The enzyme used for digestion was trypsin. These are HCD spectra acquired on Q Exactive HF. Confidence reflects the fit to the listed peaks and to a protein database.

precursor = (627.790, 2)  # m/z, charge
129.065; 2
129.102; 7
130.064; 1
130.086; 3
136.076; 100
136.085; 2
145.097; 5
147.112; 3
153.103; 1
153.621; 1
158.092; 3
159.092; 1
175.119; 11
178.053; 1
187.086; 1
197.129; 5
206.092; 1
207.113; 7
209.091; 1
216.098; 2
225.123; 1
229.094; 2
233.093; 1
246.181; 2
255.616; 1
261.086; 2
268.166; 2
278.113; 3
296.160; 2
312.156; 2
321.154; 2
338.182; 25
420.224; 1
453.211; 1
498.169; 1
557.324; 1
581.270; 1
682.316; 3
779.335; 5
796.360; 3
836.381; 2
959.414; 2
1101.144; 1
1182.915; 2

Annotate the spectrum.
| m/z | ion |
|---|---|
| 175.12 | y1 |
| 338.18 | y2 |
| 453.21 | y3 |
| 581.27 | y4 |
| 682.32 | y5 |
| 796.36 | y6 |
| 959.41 | y7 |
| 225.12 | b2 |
| 296.16 | b3 |
| 158.09 | y1-17 |
| 321.15 | y2-17 |
| 779.34 | y6-17 |
| 207.11 | b2-18 |
| 197.13 | a2 |
| 268.17 | a3 |
| 216.10 | internal NT |
| 278.11 | internal YN |
| 136.08 | imm. Y |

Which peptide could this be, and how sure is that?
- (pyro)-QLAYNTQDYR [99%]